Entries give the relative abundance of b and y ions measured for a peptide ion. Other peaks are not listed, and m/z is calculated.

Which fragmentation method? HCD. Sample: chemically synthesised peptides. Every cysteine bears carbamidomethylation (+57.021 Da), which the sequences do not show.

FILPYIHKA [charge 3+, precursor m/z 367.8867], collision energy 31
218.150	75	y(2)
261.160	40	b(2)
355.209	82	y(3)
364.708	100	y(6)^2+
468.293	30	y(4)
631.356	42	y(5)
728.409	75	y(6)

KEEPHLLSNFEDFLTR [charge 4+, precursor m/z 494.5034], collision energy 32
175.119	17	y(1)
195.129	1	y(3)^2+
258.145	1	b(2)
268.663	5	y(4)^2+
276.167	42	y(2)
311.153	11	b(5)^2+
326.177	1	y(5)^2+
367.695	24	b(6)^2+
387.187	8	b(3)
389.251	62	y(3)
424.237	23	b(7)^2+
442.223	1	b(11)^3+
467.753	21	b(8)^2+
484.240	1	b(4)
524.775	54	b(9)^2+
536.319	57	y(4)
567.282	3	b(14)^3+
598.309	21	b(10)^2+
621.299	16	b(5)
651.346	100	y(5)
662.830	3	b(11)^2+
720.344	10	b(12)^2+
734.383	12	b(6)
780.389	17	y(6)
793.878	1	b(13)^2+
847.467	9	b(7)
934.499	3	b(8)
1048.542	9	b(9)

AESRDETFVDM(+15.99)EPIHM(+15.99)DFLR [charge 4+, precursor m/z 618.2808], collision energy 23
175.119	2	y(1)
201.087	11	b(2)
395.172	8	b(7)^2+
435.271	2	y(3)
468.707	13	b(8)^2+
479.216	8	y(11)^3+
512.239	24	y(12)^3+
518.241	7	b(9)^2+
522.768	12	y(8)^2+
561.262	16	y(13)^3+
575.754	5	b(10)^2+
587.290	4	y(9)^2+
649.272	1	b(11)^2+
660.807	19	y(10)^2+
688.290	7	b(6)
697.334	1	y(5)
718.321	100	y(11)^2+
757.345	29	y(18)^3+
767.855	76	y(12)^2+
789.337	27	b(7)
800.360	4	y(19)^3+
841.389	18	y(13)^2+
936.406	36	b(8)
1035.474	3	b(9)
1044.530	3	y(8)

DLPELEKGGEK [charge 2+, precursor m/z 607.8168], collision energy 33
147.113	8	y(1)
229.118	6	b(2)
276.155	1	y(2)
326.171	1	b(3)
333.177	1	y(3)
380.714	1	y(7)^2+
390.198	5	y(4)
445.235	2	y(8)^2+
455.214	1	b(4)
493.761	100	y(9)^2+
518.293	5	y(5)
550.303	3	y(10)^2+
647.336	5	y(6)
760.420	11	y(7)
889.463	7	y(8)
939.478	1	b(9)
986.515	17	y(9)

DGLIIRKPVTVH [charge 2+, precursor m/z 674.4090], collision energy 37
156.077	100	y(1)
173.056	2	b(2)
255.145	10	y(2)
286.140	14	b(3)
356.193	5	y(3)
399.224	5	b(4)
552.314	3	y(5)
616.896	4	y(11)^2+
668.409	3	b(6)
796.504	7	b(7)
949.594	5	y(8)
992.625	3	b(9)
1062.678	3	y(9)
1093.673	4	b(10)
1192.741	10	b(11)

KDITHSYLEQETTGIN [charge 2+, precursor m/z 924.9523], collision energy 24
133.061	6	y(1)
244.129	2	b(2)
246.145	4	y(2)
303.166	2	y(3)
404.214	10	y(4)
458.261	2	b(4)
505.262	5	y(5)
595.320	5	b(5)
634.304	4	y(6)
672.825	4	b(11)^2+
682.352	3	b(6)
723.349	7	b(12)^2+
762.363	4	y(7)
773.873	15	b(13)^2+
802.384	57	b(14)^2+
845.415	16	b(7)
858.926	100	b(15)^2+
891.405	3	y(8)
958.499	7	b(8)
1087.542	7	b(9)
1215.600	4	b(10)
1344.643	7	b(11)
1445.691	5	b(12)

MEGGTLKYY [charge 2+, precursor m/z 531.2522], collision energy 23
182.081	28	y(1)
261.090	100	b(2)
318.112	8	b(3)
344.189	1	y(5)^2+
345.145	22	y(2)
359.184	1	b(7)^2+
372.700	1	y(6)^2+
375.133	3	b(4)
401.211	1	y(7)^2+
440.715	8	b(8)^2+
465.732	5	y(8)^2+
473.239	12	y(3)
476.181	3	b(5)
586.324	9	y(4)
589.265	6	b(6)
687.371	4	y(5)
717.360	10	b(7)
744.393	6	y(6)
801.414	92	y(7)
880.423	17	b(8)
930.457	24	y(8)

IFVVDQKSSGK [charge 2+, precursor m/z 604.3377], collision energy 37
147.113	19	y(1)
204.134	8	y(2)
261.160	100	b(2)
291.166	10	y(3)
360.228	11	b(3)
378.198	29	y(4)
424.727	12	y(8)^2+
474.261	8	y(9)^2+
506.293	19	y(5)
547.796	6	y(10)^2+
634.352	29	y(6)
749.379	48	y(7)
848.447	60	y(8)
947.516	41	y(9)
1094.584	7	y(10)

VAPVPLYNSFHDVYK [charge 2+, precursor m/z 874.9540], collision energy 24
147.113	1	y(1)
171.113	3	b(2)
268.166	26	b(3)
310.176	4	y(2)
367.234	16	b(4)
409.245	2	y(3)
464.287	1	b(5)
524.271	2	y(4)
577.371	1	b(6)
586.772	1	y(9)^2+
643.314	1	y(10)^2+
661.330	2	y(5)
691.841	100	y(11)^2+
740.434	1	b(7)
741.375	2	y(12)^2+
789.901	68	y(13)^2+
808.399	1	y(6)
825.420	10	y(14)^2+
854.477	1	b(8)
895.431	3	y(7)
1009.474	5	y(8)
1088.578	1	b(10)
1172.537	7	y(9)
1225.636	1	b(11)
1285.621	2	y(10)
1340.663	1	b(12)
1382.674	55	y(11)
1439.732	1	b(13)
1481.742	2	y(12)
1578.795	3	y(13)
1602.795	1	b(14)

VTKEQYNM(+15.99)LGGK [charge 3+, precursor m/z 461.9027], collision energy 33
147.113	24	y(1)
201.123	23	b(2)
204.134	36	y(2)
261.156	100	y(3)
293.663	1	b(5)^2+
318.163	2	y(6)^2+
329.218	2	b(3)
374.240	61	y(4)
399.694	1	y(7)^2+
432.217	4	b(7)^2+
521.275	35	y(5)
586.320	16	b(5)
592.292	52	y(10)^2+
619.298	3	b(11)^2+
635.318	47	y(6)
642.816	78	y(11)^2+
749.383	5	b(6)
798.381	30	y(7)
863.426	11	b(7)
926.440	21	y(8)
1010.461	1	b(8)
1055.483	53	y(9)

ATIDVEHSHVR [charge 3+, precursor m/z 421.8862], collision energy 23
173.092	13	b(2)
175.119	1	y(1)
249.643	1	y(4)^2+
274.187	1	y(2)
286.176	1	b(3)
318.172	2	y(5)^2+
382.694	2	y(6)^2+
401.203	1	b(4)
411.246	1	y(3)
432.228	11	y(7)^2+
489.741	54	y(8)^2+
498.278	3	y(4)
500.271	1	b(5)
546.283	100	y(9)^2+
596.807	24	y(10)^2+
635.337	3	y(5)
764.380	2	y(6)
863.448	1	y(7)
978.475	1	y(8)